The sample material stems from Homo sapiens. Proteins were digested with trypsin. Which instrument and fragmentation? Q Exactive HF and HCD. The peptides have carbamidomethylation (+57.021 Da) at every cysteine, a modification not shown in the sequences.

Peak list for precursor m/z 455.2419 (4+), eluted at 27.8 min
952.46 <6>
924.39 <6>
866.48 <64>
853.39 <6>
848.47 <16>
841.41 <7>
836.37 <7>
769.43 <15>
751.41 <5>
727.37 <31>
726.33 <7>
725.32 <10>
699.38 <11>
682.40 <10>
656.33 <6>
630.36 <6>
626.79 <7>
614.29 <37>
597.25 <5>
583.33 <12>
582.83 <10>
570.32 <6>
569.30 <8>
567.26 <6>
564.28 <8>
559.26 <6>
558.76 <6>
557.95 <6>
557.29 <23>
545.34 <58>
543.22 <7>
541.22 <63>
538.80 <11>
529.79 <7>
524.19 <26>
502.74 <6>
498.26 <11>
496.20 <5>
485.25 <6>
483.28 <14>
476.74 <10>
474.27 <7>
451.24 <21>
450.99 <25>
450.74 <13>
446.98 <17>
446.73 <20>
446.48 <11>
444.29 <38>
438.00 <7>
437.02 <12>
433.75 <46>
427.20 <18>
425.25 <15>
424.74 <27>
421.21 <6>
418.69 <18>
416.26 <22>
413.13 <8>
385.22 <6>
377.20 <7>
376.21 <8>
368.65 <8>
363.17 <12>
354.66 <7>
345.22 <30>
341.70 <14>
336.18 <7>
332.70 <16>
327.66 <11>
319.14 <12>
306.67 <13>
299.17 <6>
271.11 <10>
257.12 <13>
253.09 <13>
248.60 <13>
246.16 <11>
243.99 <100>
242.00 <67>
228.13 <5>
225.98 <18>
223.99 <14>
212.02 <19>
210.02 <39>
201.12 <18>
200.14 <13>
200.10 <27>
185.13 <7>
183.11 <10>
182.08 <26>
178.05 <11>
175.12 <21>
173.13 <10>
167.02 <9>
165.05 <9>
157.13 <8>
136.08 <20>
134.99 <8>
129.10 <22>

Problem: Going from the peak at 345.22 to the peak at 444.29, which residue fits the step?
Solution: The residue mass of valine (V) is 99.07, which matches the gap of 99.07.

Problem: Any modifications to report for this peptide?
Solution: Modifications to report: none.

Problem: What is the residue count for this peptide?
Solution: A total of 16 residues.

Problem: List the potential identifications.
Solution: {"KDCHLAQVPSHTVVAR": 0.99}

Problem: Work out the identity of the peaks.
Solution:
m/z 157.13: internal-LA-CO
m/z 173.13: internal-TV-CO
m/z 175.12: y1
m/z 183.11: internal-TV-H2O
m/z 185.13: internal-LA
m/z 200.10: internal-AQ
m/z 200.14: internal-QV-CO
m/z 201.12: internal-TV
m/z 228.13: internal-QV
m/z 246.16: y2
m/z 271.11: b4++
m/z 299.17: internal-AQV
m/z 319.14: b5-NH3++
m/z 327.66: b5++
m/z 332.70: y6-H2O++
m/z 341.70: y6++
m/z 345.22: y3
m/z 354.66: b6-NH3++
m/z 363.17: b6++
m/z 376.21: y7-H2O++
m/z 385.22: y7++
m/z 413.13: internal-DCH
m/z 418.69: b7-NH3++
m/z 424.74: y8-H2O++
m/z 427.20: b7++
m/z 433.75: y8++
m/z 444.29: y4
m/z 450.74: p-H2O++++
m/z 450.99: p-NH3++++
m/z 451.24: p-NH3++++ isotope
m/z 474.27: y9-H2O++
m/z 476.74: b8++
m/z 483.28: y9++
m/z 524.19: b4-NH3
m/z 538.80: y10-NH3++
m/z 541.22: b4
m/z 545.34: y5
m/z 582.83: y11++
m/z 583.33: y11++ isotope
m/z 630.36: y12-H2O++
m/z 682.40: y6
m/z 699.38: y13-NH3++
m/z 751.41: y7-H2O
m/z 769.43: y7
m/z 836.37: b7-NH3
m/z 848.47: y8-H2O
m/z 853.39: b7
m/z 866.48: y8
m/z 952.46: b8

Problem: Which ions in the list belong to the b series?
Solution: b4, b5, b6, b7 and b8.

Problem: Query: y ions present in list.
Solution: y1, y2, y3, y4, y5, y6, y7, y8, y9 and y11.